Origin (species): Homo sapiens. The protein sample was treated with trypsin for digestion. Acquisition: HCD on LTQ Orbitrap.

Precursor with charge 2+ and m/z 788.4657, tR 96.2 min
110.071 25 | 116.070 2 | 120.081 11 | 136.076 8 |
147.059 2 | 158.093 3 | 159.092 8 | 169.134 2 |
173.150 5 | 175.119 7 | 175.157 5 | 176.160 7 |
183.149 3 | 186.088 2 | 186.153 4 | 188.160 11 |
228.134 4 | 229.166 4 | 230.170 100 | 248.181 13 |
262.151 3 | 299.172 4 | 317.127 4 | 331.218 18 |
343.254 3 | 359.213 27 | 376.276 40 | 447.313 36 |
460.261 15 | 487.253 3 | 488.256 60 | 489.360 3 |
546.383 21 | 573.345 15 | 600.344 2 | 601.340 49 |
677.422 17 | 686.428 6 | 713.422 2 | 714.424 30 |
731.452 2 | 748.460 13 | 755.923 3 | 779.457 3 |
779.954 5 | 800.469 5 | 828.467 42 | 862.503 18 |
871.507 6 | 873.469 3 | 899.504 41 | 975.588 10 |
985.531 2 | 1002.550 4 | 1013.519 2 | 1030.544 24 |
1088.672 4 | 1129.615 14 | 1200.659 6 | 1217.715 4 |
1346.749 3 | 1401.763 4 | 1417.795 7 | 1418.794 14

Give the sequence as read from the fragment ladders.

The neutral mass is 1574.917 Da for the 2+ precursor at m/z 788.4657.

Start at 19.018 (water plus a proton) and follow the y series from the C-terminus:
y1 376.276: +357.258 = K(+229.16)
y2 447.313: +71.037 = A
y3 546.383: +99.070 = V
y4 677.422: +131.039 = M
y5 748.460: +71.038 = A
y6 862.503: +114.043 = N
y7 975.588: +113.085 = L/I
y8 1088.672: +113.084 = L/I
y9 1217.715: +129.043 = E
Mass difference, last y ion to MH+: 358.21 = E with the terminal +229.16

The b series is read from the N-terminus and starts from a proton (1.007):
b1 359.213: +358.206 = E with the terminal +229.16
b2 488.256: +129.043 = E
b3 601.340: +113.084 = L/I
b4 714.424: +113.084 = L/I
b5 828.467: +114.043 = N
b6 899.504: +71.037 = A
b7 1030.544: +131.040 = M
b8 1129.615: +99.071 = V
b9 1200.659: +71.044 = A
Step from the final b ion to the whole peptide (MH+ - H2O): 357.25 = K(+229.16)

The matched sequence, [TMT6plex]-EELLNAMVAK[TMT6plex], has a theoretical mass of 1574.911 Da. The ladders do not distinguish L from I.

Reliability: 0.99
Labelled peaks:
int. NA-CO 158.093
int. NA 186.088
int. LN 228.134
cleaved tag 230.170
int. LNA 299.172
int. NAM 317.127
a(1) 331.218
b(1) 359.213
y(1) 376.276
y(2) 447.313
a(2) 460.261
b(2) 488.256
y(3) 546.383
a(3) 573.345
b(3) 601.340
y(4) 677.422
a(4) 686.428
b(4) 714.424
y(5) 748.460
parent-H2O++ 779.457
parent-NH3++ 779.954
a(5) 800.469
b(5) 828.467
y(6) 862.503
a(6) 871.507
b(6) 899.504
y(7) 975.588
a(7) 1002.550
b(7)-NH3 1013.519
b(7) 1030.544
y(8) 1088.672
b(8) 1129.615
b(9) 1200.659
y(9) 1217.715